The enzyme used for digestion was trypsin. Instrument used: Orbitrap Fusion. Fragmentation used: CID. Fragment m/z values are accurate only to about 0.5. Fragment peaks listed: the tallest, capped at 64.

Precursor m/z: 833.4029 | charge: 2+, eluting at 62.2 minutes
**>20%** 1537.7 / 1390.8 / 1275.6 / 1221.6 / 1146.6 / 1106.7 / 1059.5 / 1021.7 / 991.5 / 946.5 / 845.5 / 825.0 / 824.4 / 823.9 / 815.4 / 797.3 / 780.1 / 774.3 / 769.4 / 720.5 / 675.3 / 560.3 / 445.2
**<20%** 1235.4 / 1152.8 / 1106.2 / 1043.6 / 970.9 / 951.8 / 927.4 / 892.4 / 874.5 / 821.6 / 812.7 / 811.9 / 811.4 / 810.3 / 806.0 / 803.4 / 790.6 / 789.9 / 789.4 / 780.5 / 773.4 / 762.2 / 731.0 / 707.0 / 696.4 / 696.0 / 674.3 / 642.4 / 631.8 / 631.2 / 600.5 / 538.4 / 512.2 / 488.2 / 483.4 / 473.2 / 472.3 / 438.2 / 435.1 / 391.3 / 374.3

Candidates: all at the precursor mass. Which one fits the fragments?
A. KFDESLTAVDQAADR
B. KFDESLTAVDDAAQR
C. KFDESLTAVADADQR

B, which is KFDESLTAVDDAAQR. Ion types: b and y; matched: 18 for A, 21 for B and 16 for C.

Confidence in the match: confident
Identified fragments: y4 445.2, y9 946.5, y5 560.3, p-H2O++ 824.4, y6 675.3, y8 845.5, y7 774.3, y12 1275.6, b11 1221.6, b10 1106.7, y14++ 769.4, y11 1146.6, y14 1537.7, b9 991.5, y10 1059.5, b6 720.5, y13 1390.8, b8 892.4, b7-H2O 803.4, y13++ 696.0, y3 374.3, b3 391.3, b8-H2O 874.5